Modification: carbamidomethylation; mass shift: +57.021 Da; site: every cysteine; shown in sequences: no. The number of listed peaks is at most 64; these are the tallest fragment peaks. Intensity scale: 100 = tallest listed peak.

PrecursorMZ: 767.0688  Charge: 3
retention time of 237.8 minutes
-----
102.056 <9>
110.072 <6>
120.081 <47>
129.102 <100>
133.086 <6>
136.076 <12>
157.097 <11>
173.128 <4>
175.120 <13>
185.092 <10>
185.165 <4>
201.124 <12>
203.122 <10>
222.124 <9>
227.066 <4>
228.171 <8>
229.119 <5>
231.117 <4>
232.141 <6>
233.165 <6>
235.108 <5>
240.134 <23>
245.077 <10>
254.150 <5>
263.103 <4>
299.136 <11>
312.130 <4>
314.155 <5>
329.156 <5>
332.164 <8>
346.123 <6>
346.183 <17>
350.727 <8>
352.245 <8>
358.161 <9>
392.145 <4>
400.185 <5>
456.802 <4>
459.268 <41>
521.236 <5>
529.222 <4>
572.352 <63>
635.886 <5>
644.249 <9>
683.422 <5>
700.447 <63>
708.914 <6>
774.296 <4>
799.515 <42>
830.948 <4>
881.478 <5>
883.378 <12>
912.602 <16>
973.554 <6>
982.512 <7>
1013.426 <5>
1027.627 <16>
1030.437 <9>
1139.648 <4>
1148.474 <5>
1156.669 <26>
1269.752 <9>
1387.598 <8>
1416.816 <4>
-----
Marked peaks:
ion	m/z
y1	175.120
y2	232.141
y3	346.183
y4	459.268
y5	572.352
y6	700.447
y6(2+)	350.727
y7	799.515
y8	912.602
y8(2+)	456.802
y9	1027.627
y10	1156.669
y11	1269.752
y12	1416.816
y12(2+)	708.914
y14(2+)	830.948
y15(2+)	881.478
b2	240.134
b8	883.378
b12	1387.598
y3-NH3	329.156
y6-NH3	683.422
y10-NH3	1139.648
b2-H2O	222.124
b5-NH3	521.236
b9-NH3	1013.426
internal PS-CO	157.097
internal PS	185.092
internal DI-CO	201.124
internal ED-H2O	227.066
internal VK	228.171
internal DI	229.119
internal DF-CO	235.108
internal ED	245.077
internal DF	263.103
internal PSN	299.136
internal TED	346.123
internal IED	358.161
internal EDF	392.145
internal PSNT	400.185
internal PSNTE	529.222
internal PSNTED	644.249
immonium E	102.056
immonium F	120.081
Rank 1: [-17.0265]-QKPSNTEDFIEDIVKLINGR
Posterior probability: 0.99
Molecular formula: C101H163N27O34; Calculated mass: 2298.1856 Da; Mass error: -0.4 ppm; Bonds covered: 15 of 19; Source protein: ATP-dependent DNA helicase Q1 (RECQL, P46063); Protein's organism: Homo sapiens; Residues whose order the peaks leave open: Q1-K2, P3-N5, E7-D8

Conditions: Species sampled: Homo sapiens. Experimental condition: material: peripheral blood mononuclear cells; treatment: inflammatory stimulation plus dexamethasone; extract: nuclear proteins; method: Q Exactive LC-MS/MS. The peptides come from proteins digested with trypsin. Fragmentation method: HCD.